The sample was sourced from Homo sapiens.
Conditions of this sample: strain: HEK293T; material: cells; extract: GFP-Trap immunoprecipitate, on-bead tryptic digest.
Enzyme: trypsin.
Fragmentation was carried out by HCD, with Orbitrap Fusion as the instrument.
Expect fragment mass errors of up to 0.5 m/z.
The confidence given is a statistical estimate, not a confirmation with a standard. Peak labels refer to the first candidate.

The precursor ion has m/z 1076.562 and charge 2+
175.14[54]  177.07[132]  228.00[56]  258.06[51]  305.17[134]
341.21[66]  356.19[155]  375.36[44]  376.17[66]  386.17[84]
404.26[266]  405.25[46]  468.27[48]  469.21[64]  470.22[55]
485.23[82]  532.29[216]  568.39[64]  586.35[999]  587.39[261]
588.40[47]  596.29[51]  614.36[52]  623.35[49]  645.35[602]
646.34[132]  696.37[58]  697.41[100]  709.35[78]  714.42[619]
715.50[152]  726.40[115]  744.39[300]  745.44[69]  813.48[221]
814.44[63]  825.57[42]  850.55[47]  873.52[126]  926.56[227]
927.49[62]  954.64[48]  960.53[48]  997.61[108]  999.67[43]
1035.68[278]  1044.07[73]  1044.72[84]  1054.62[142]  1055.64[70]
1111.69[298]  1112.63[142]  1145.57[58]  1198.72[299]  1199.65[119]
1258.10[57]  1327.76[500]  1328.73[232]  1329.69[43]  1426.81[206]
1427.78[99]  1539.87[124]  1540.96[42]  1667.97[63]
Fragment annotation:
175.14: y1 +R
404.26: y3 +TK
258.06: b2 +WA
386.17: b3 +Q
586.35: b5 +LS
485.23: y4-H2O
568.39: b5-H2O
697.41: b6-H2O
997.61: b9-NH3
405.25: y3 13C
587.39: b5 13C
Candidate: WAQLSEVLSWQFSSVTKR
Est. probability: 99%
Modifications: none
Elemental formula: C99H150N26O28
Matched intensity: 23%
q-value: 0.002
Order taken from the database: W1-A2, L4-S5, E6-V15, T16-K17